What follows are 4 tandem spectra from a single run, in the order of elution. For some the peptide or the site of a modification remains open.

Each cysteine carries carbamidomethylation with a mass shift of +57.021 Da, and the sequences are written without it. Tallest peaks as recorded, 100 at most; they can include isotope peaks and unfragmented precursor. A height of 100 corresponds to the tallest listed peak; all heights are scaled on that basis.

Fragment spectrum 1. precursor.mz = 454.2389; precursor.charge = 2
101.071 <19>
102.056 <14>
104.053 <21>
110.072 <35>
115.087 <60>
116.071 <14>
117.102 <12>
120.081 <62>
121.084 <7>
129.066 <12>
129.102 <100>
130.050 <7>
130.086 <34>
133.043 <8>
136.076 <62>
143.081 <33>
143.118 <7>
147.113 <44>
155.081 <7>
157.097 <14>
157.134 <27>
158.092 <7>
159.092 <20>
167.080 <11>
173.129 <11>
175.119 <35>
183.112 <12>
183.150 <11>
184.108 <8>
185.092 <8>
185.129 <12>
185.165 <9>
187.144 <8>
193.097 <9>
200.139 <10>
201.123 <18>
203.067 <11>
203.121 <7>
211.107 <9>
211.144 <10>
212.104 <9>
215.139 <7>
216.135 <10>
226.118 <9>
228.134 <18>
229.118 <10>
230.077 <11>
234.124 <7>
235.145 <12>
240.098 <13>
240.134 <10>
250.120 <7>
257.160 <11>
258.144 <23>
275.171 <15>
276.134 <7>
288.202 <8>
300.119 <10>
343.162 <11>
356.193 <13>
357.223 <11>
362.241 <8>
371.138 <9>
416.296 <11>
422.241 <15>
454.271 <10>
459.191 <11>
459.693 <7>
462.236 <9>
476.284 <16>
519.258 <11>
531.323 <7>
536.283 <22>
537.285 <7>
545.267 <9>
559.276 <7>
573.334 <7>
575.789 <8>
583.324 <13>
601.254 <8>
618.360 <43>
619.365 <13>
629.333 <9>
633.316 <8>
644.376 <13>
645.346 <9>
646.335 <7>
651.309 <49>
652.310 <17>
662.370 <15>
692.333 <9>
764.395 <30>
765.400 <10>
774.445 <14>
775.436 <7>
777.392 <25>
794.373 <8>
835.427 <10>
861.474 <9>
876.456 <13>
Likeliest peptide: AALDNFQK with an M+1 precursor, probability 99%
PTMs: none | Backbone bonds with an ion: 7 of 7
Fragment annotation: 101.07 is imm(Q), 115.09 is a2, 120.08 is imm(F), 121.08 is imm(F) iso1, 129.10 is y1-H2O, 130.09 is y1-NH3, 143.08 is b2, 147.11 is y1, 257.16 is y2-H2O, 258.14 is y2-NH3, 275.17 is y2, 343.16 is internal-LDN, 422.24 is y3, 519.26 is y4-NH3, 536.28 is y4, 537.29 is y4 iso1, 651.31 is y5, 652.31 is y5 iso1, 764.40 is y6, 765.40 is y6 iso1, 835.43 is y7

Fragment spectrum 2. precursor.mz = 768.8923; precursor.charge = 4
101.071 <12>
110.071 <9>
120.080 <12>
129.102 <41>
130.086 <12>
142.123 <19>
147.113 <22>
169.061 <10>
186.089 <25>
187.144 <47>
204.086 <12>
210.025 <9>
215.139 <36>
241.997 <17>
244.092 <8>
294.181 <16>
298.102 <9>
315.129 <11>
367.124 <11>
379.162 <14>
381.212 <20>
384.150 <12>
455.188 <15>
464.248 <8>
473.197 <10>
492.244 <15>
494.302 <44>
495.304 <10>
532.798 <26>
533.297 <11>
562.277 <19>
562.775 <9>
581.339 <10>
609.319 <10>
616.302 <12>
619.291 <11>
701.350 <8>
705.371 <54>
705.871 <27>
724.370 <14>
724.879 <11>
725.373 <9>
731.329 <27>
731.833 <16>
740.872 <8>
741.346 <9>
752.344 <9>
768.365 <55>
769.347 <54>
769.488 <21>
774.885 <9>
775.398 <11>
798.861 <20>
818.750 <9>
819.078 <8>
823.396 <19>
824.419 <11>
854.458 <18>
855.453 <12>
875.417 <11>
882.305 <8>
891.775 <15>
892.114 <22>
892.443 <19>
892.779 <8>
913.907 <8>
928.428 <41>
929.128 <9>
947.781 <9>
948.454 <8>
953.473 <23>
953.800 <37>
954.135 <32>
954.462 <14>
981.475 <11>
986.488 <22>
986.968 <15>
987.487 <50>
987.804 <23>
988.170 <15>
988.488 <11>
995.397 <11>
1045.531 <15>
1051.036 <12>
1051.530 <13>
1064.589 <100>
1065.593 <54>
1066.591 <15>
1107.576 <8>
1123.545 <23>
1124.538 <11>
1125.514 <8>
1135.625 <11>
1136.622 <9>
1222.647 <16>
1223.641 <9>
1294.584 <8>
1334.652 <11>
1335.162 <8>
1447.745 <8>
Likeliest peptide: ITD[Methyl]QSAQEIKGTHTTPVKHYVDDISFK, probability 20%; alternatively ITDQSAQE[Methyl]IKGTHTTPVKHYVDDISFK, probability 15%; alternatively ITDQSAQEIK[Methyl]GTHTTPVKHYVDDISFK, probability 5%
Fragment annotation for the leading candidate: 101.07 is imm(Q), 110.07 is imm(H), 120.08 is imm(F), 129.10 is y1-H2O, 130.09 is y1-NH3, 147.11 is y1, 187.14 is a2, 215.14 is b2, 294.18 is y2, 381.21 is y3, 494.30 is y4, 495.30 is y4 iso1, 562.28 is y9^2, 562.78 is y9^2 iso1, 609.32 is y5, 724.37 is y12^2, 741.35 is b7-NH3, 953.47 is y25^3, 953.80 is y25^3 iso1, 954.14 is y25^3 iso2, 954.46 is y25^3 iso3, 986.49 is y8, 1123.55 is y9, 1447.75 is y12

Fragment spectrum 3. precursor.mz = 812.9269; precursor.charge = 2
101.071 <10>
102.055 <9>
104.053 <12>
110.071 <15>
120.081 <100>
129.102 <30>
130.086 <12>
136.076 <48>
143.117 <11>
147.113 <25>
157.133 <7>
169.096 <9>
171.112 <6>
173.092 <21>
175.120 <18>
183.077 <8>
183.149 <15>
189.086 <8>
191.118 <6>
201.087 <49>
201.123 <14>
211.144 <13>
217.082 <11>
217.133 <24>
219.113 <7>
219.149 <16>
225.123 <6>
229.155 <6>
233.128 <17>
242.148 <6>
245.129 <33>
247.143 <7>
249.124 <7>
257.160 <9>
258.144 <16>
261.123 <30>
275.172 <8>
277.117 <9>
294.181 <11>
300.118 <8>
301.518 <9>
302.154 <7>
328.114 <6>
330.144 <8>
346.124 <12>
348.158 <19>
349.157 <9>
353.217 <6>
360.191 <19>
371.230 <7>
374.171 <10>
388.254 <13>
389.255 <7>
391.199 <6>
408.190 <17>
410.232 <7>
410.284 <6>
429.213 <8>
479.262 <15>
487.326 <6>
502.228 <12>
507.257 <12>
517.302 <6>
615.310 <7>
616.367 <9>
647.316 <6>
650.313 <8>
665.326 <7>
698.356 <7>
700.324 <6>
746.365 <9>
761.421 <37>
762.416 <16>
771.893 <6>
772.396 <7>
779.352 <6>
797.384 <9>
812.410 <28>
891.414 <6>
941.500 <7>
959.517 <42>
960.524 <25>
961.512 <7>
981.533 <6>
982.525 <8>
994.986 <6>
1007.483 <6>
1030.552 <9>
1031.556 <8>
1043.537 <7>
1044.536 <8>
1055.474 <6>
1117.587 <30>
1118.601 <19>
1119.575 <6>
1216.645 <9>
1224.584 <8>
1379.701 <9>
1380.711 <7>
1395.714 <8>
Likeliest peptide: FPYVSAPTPFEQLK with an M+1 precursor, probability 85%; alternatively FPYVSAPTPFELQK with an M+1 precursor, probability 10%
PTMs: none | Backbone bonds with an ion: 9 of 13
Fragment annotation for the leading candidate: 101.07 is imm(Q), 102.06 is imm(E), 120.08 is imm(F), 129.10 is y1-H2O, 130.09 is y1-NH3, 136.08 is imm(Y), 147.11 is y1, 217.13 is a2, 245.13 is b2, 258.14 is internal-VSA, 360.19 is internal-PYV, 371.23 is y3-NH3, 374.17 is internal-PFE, 388.25 is y3, 389.26 is y3 iso1, 408.19 is b3, 479.26 is a4, 502.23 is internal-PFEQ, 507.26 is b4, 517.30 is y4, 615.31 is internal-PFEQL, 647.32 is b6-H2O, 665.33 is b6, 700.32 is internal-PTPFEQ, 761.42 is y6, 941.50 is y8-H2O, 959.52 is y8, 960.52 is y8 iso1, 1030.55 is y9, 1031.56 is y9 iso1, 1117.59 is y10, 1216.65 is y11, 1379.70 is y12, 1380.71 is y12 iso1

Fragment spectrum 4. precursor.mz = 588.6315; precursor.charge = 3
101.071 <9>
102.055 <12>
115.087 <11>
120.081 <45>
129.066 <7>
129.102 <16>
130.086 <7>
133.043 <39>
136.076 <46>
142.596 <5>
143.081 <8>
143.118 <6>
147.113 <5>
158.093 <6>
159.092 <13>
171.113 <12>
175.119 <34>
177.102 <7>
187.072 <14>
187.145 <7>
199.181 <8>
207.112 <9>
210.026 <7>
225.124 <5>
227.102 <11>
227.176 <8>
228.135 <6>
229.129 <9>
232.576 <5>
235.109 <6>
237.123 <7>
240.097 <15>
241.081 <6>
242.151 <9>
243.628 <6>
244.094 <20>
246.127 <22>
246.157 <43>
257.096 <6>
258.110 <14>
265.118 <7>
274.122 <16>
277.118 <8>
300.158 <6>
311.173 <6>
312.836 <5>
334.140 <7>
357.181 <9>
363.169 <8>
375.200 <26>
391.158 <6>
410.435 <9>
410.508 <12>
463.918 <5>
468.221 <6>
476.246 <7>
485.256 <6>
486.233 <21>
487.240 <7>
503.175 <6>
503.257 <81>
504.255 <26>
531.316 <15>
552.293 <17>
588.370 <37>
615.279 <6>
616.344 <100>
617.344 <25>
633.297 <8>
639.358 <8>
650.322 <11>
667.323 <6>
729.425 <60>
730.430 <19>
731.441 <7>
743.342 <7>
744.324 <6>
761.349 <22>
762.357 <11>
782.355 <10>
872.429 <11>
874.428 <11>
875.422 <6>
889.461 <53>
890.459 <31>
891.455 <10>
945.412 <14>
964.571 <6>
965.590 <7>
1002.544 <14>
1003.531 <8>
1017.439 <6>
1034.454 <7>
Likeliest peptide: IGEGFEQLCLLQEAR with an M+1 precursor, probability 99%
PTMs: only the fixed ones | Backbone bonds with an ion: 12 of 14
Fragment annotation: 101.07 is imm(Q), 102.06 is imm(E), 120.08 is imm(F), 133.04 is imm(C(cam)), 143.12 is a2, 158.09 is y1-NH3, 171.11 is b2, 175.12 is y1, 187.07 is internal-GE, 199.18 is internal-LL-CO, 227.18 is internal-LL, 229.13 is y2-NH3, 240.10 is internal-EQ-H2O, 242.15 is internal-QL, 244.09 is internal-GEG, 246.13 is internal-LC-CO, 246.16 is y2, 258.11 is internal-EQ, 274.12 is internal-LC, 277.12 is internal-FE, 300.16 is b3, 334.14 is internal-EGF, 357.18 is b4, 375.20 is y3, 485.26 is y4-H2O, 486.23 is b5-H2O, 487.24 is b5-H2O iso1, 503.26 is y4, 615.28 is b6-H2O, 616.34 is y5, 617.34 is y5 iso1, 633.30 is b6, 729.43 is y6, 730.43 is y6 iso1, 743.34 is b7-H2O, 744.32 is b7-NH3, 761.35 is b7, 762.36 is b7 iso1, 872.43 is y7-NH3, 874.43 is b8, 889.46 is y7, 890.46 is y7 iso1, 891.46 is y7 iso2, 1002.54 is y8, 1017.44 is b9-NH3, 1034.45 is b9

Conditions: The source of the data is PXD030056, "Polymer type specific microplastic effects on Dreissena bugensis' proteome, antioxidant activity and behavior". Sample origin: Dreissena rostriformis bugensis. The sample: material: digestive gland. For digestion, trypsin was used. What were the spectra measured on? Q Exactive HF-X.